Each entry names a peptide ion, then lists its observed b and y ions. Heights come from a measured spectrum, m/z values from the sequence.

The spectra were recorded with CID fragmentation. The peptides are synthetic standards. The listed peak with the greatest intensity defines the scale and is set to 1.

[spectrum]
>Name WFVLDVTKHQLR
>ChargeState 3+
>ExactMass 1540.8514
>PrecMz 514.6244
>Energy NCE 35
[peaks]
175.119: 0.032 "y1", 277.164: 0.048 "y4^2+", 288.203: 0.054 "y2", 334.155: 0.127 "b2",
341.211: 0.016 "y5^2+", 391.735: 0.026 "y6^2+", 416.262: 0.035 "y3", 433.223: 0.065 "b3",
441.269: 0.086 "y7^2+", 495.276: 0.012 "b8^2+", 498.783: 0.125 "y8^2+", 546.307: 0.012 "b4",
553.320: 0.045 "y4", 555.325: 0.304 "y9^2+", 563.806: 0.007 "b9^2+", 604.859: 1.000 "y10^2+",
627.835: 0.009 "b10^2+", 661.334: 0.020 "b5", 678.393: 0.289 "y11^2+", 681.415: 0.007 "y5",
684.377: 0.069 "b11^2+", 760.403: 0.007 "b6", 782.463: 0.014 "y6", 861.451: 0.003 "b7",
881.532: 0.016 "y7", 989.545: 0.002 "b8", 996.559: 0.002 "y8", 1109.643: 0.001 "y9"

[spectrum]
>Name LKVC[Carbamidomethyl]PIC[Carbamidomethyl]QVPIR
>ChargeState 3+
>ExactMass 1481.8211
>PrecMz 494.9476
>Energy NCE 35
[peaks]
171.131: 0.006 "b3^2+", 175.119: 0.042 "y1", 193.132: 0.065 "y3^2+", 242.186: 0.101 "b2",
251.146: 0.087 "b4^2+", 288.203: 0.033 "y2", 299.673: 0.008 "b5^2+", 306.695: 0.017 "y5^2+",
341.255: 0.040 "b3", 356.215: 0.167 "b6^2+", 385.256: 1.000 "y3", 386.710: 0.414 "y6^2+",
436.230: 0.439 "b7^2+", 443.252: 0.023 "y7^2+", 484.324: 0.277 "y4", 500.259: 0.038 "b8^2+",
501.285: 0.119 "b4", 549.794: 0.612 "b9^2+", 571.794: 0.102 "y9^2+", 598.320: 0.080 "b10^2+",
598.338: 0.080 "b5", 612.383: 0.437 "y5", 621.328: 0.252 "y10^2+", 685.376: 0.016 "y11^2+",
711.422: 0.176 "b6", 772.413: 0.308 "y6", 871.453: 0.044 "b7", 885.497: 0.006 "y7",
982.550: 0.016 "y8", 999.511: 0.025 "b8", 1098.580: 0.024 "b9"

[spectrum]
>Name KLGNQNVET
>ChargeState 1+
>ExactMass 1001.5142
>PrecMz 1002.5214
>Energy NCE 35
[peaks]
299.208: 0.002 "b3", 348.177: 0.003 "y3", 413.251: 0.072 "b4", 462.219: 0.055 "y4",
541.309: 0.089 "b5", 590.278: 0.035 "y5", 655.352: 0.147 "b6", 704.321: 0.027 "y6",
754.421: 0.705 "b7", 761.342: 0.031 "y7", 874.427: 0.145 "y8", 883.463: 1.000 "b8"

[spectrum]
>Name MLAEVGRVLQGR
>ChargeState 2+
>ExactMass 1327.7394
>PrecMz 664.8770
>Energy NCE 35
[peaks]
232.140: 0.070 "y2", 245.132: 0.165 "b2", 316.169: 0.166 "b3", 360.199: 0.168 "y3",
364.730: 0.038 "y6^2+", 379.205: 0.020 "b7^2+", 393.241: 0.036 "y7^2+", 442.775: 1.000 "y8^2+",
445.212: 0.201 "b4", 473.283: 0.336 "y4", 485.281: 0.050 "b9^2+", 507.296: 0.152 "y9^2+",
542.815: 0.408 "y10^2+", 544.280: 0.161 "b5", 549.310: 0.118 "b10^2+", 572.352: 0.431 "y5",
577.821: 0.283 "b11^2+", 599.357: 0.428 "y11^2+", 601.301: 0.236 "b6", 728.453: 0.089 "y6",
757.403: 0.239 "b7", 785.474: 0.164 "y7", 856.471: 0.214 "b8", 884.542: 0.060 "y8",
969.555: 0.291 "b9", 1013.585: 0.141 "y9", 1084.622: 0.154 "y10", 1097.614: 0.228 "b10",
1154.635: 0.282 "b11"

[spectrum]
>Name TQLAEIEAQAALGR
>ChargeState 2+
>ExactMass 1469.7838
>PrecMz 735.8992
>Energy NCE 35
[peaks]
230.114: 0.151 "b2", 232.140: 0.302 "y2", 343.198: 0.182 "b3", 345.224: 0.457 "y3",
408.222: 0.012 "y8^2+", 414.235: 0.140 "b4", 416.262: 0.535 "y4", 464.764: 0.031 "y9^2+",
487.299: 0.596 "y5", 529.285: 0.032 "y10^2+", 543.277: 0.287 "b5", 615.357: 0.475 "y6",
621.346: 0.172 "y12^2+", 656.361: 0.462 "b6", 685.375: 0.079 "y13^2+", 686.394: 0.673 "y7",
785.404: 0.314 "b7", 815.437: 1.000 "y8", 856.441: 0.245 "b8", 928.521: 0.695 "y9",
984.500: 0.333 "b9", 1055.537: 0.446 "b10", 1057.564: 0.526 "y10", 1126.574: 0.646 "b11",
1128.601: 0.599 "y11", 1239.658: 0.691 "b12", 1241.685: 0.501 "y12", 1296.679: 0.135 "b13",
1369.743: 0.003 "y13"

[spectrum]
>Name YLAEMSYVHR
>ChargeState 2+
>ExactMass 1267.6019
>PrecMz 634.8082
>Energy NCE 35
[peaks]
277.155: 0.245 "b2", 312.178: 0.164 "y2", 331.174: 0.011 "y5^2+", 348.192: 0.088 "b3",
396.695: 0.073 "y6^2+", 411.246: 0.152 "y3", 461.216: 0.077 "y7^2+", 477.234: 0.086 "b4",
496.735: 0.606 "y8^2+", 553.277: 0.211 "y9^2+", 574.310: 0.277 "y4", 608.275: 0.158 "b5",
661.342: 0.455 "y5", 792.382: 0.469 "y6", 858.370: 0.067 "b7", 921.425: 0.269 "y7",
957.439: 0.073 "b8", 992.462: 1.000 "y8", 1094.498: 0.186 "b9", 1105.546: 0.039 "y9"